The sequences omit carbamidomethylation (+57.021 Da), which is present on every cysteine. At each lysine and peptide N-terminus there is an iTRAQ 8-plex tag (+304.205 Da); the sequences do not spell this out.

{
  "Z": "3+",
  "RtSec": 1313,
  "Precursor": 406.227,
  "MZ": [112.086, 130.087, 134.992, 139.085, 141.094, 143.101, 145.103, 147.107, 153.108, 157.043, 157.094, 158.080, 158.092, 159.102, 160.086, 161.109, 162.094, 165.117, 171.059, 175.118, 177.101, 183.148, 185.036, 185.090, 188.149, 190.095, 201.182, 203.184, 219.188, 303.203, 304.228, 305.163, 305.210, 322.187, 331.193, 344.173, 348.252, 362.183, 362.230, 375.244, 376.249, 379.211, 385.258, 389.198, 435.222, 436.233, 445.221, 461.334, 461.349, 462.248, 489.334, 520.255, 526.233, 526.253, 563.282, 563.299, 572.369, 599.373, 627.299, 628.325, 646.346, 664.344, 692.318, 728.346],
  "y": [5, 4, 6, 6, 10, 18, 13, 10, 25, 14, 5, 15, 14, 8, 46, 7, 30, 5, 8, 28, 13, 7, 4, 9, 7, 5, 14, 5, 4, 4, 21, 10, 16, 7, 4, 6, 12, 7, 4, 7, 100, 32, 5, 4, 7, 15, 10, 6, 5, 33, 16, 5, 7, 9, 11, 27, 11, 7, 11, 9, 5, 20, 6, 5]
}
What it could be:
- ALTTM[Oxidation]GFR - confident
Modified residues: oxidation on M5
Elemental formula: C46[13C]7H89N14[15N]O15S
Bonds covered: 7 of 7
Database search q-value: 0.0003
Protein's organism: Mus musculus
Residues the ladder does not order: none
Assigned peaks: 376.249 is b1, 462.248 is y4-CH4SO, 379.211 is y3, 175.118 is y1, 563.299 is y5-CH4SO, 664.344 is y6-CH4SO, 489.334 is b2, 158.092 is y1-NH3, 348.252 is a1, 572.369 is b3-H2O, 627.299 is y5, 305.163 is y2-NH3, 526.253 is y4, 362.183 is y3-NH3, 322.187 is y2, 461.334 is a2, 728.346 is y6, 112.086 is imm(R-NH3)

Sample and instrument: Biological source: Mus musculus. Sample details: material: cultured fibroblast cells; time: 24 h treatment; medium: DMEM with 10% fetal bovine serum; mixed in run: normal NIH-3T3 and Ras-transformed NIH-3T3 cells treated with vehicle (DMSO), geldanamycin, PU-H71 or pochoxime A. Digestion enzyme: trypsin. For these measurements the instrument was TripleTOF 5600.